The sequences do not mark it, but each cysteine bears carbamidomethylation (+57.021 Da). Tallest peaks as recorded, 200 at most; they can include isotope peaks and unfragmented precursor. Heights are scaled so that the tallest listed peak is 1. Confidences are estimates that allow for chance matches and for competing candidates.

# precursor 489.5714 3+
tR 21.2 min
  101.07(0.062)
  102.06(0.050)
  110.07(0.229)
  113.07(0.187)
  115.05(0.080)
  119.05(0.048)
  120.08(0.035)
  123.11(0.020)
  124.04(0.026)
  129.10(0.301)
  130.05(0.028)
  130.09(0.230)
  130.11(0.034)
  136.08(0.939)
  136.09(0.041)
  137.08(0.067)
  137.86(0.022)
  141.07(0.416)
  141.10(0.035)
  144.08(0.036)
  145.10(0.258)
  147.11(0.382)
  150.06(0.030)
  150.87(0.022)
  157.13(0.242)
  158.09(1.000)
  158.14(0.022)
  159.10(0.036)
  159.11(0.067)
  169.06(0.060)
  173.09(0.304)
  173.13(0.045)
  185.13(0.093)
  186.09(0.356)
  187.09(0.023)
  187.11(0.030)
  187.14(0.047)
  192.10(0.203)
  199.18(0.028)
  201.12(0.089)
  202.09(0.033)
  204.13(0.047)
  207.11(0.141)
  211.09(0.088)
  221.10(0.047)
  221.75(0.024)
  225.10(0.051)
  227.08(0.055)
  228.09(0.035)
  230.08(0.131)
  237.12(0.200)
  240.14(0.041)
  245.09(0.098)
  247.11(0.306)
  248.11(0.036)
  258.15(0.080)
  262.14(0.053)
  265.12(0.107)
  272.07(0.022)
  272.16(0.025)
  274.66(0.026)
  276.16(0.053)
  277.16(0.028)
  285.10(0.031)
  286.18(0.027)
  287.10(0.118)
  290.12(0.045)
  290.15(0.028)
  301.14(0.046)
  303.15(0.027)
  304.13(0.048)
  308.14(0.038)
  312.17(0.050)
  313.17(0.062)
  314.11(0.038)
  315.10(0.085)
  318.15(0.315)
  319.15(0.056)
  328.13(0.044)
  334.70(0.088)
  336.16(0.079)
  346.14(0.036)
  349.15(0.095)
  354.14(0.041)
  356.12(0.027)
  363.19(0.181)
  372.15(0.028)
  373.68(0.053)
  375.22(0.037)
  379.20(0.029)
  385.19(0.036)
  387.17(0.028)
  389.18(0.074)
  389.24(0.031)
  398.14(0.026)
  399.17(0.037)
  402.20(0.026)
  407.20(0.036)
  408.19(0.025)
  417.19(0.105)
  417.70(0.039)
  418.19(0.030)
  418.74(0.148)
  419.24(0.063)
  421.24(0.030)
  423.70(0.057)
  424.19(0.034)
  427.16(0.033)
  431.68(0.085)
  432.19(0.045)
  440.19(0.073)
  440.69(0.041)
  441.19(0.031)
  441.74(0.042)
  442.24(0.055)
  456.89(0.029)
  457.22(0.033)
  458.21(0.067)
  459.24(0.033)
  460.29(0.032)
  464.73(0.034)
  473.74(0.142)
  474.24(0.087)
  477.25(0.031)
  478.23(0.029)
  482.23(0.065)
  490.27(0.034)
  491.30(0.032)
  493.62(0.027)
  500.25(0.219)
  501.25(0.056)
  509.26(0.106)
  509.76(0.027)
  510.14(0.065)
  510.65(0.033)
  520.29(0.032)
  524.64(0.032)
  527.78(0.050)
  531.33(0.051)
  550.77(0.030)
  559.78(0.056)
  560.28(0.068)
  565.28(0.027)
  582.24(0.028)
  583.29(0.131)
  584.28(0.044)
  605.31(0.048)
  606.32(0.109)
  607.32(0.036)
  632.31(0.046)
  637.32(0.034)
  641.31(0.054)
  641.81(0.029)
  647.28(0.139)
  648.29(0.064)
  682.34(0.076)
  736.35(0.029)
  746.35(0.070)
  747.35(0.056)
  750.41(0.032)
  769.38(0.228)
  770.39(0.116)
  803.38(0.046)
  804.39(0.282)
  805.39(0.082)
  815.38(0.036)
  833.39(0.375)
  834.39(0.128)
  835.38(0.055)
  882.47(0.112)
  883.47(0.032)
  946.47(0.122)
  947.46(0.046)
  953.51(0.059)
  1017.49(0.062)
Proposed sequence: NAYTALSVM[Oxidation]HSEK
Reliability: 99%
Monoisotopic mass: 1465.6871 Da
Bond coverage: 11 of 12
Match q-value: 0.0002
Neutral mass: 1465.692 Da
Fragment ions: y1+ 147.11, y2+ 276.16, y3+ 363.19, y4+ 500.25, y5+ 647.28, y6+ 746.35, y6++ 373.68, y7+ 833.39, y7++ 417.19, y8+ 946.47, y8++ 473.74, y9+ 1017.49, y9++ 509.26, y10++ 559.78, y11++ 641.31, b2+ 186.09, b3+ 349.15, y1-H2O+ 129.10, y1-NH3+ 130.09, y2-H2O+ 258.15, y3-H2O++ 173.09, y4-H2O+ 482.23, y5-CH4SO+ 583.29, y7-CH4SO+ 769.38, y7-H2O+ 815.38, y7-CH4SO++ 385.19, y7-H2O++ 408.19, y8-CH4SO+ 882.47, y8-CH4SO++ 441.74, y8-H2O++ 464.73, y9-CH4SO+ 953.51, y10-CH4SO++ 527.78, y10-H2O++ 550.77, y11-H2O++ 632.31, b2-NH3+ 169.06, b4-H2O+ 432.19, b8-NH3+ 803.38, a2+ 158.09, int. AL-CO 157.13, int. SV-CO 159.11, int. LS-CO 173.13, int. AL 185.13, int. SV 187.11, int. LS 201.12, int. HS 225.10, int. YT-CO 237.12, int. YT-H2O 247.11, int. YT 265.12, int. ALS 272.16, int. M[Oxidation]H 285.10, int. TAL 286.18, int. AYT-H2O 318.15, int. AYT 336.16, int. HSE 354.14, E immonium 102.06, H immonium 110.07, Y immonium 136.08, y1-H2O+ M+1 130.11, Y immonium M+1 137.08, int. AL-CO M+1 158.14, a2+ M+1 159.10, b2+ M+1 187.09, int. YT-H2O M+1 248.11, int. AYT-H2O M+1 319.15, y7++ M+1 417.70, y8++ M+1 474.24, y4+ M+1 501.25, y9++ M+1 509.76, y10++ M+1 560.28, y11++ M+1 641.81, y5+ M+1 648.29, y6+ M+1 747.35, y7-CH4SO+ M+1 770.39, y7+ M+1 834.39, y7+ M+2 835.38, y8-CH4SO+ M+1 883.47

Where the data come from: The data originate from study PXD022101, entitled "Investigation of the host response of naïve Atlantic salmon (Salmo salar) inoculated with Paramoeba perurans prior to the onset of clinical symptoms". Origin (species): Salmo salar. The sample: material: blood serum. The protein sample was treated with trypsin for digestion. Instrument = Q Exactive; fragmentation = HCD.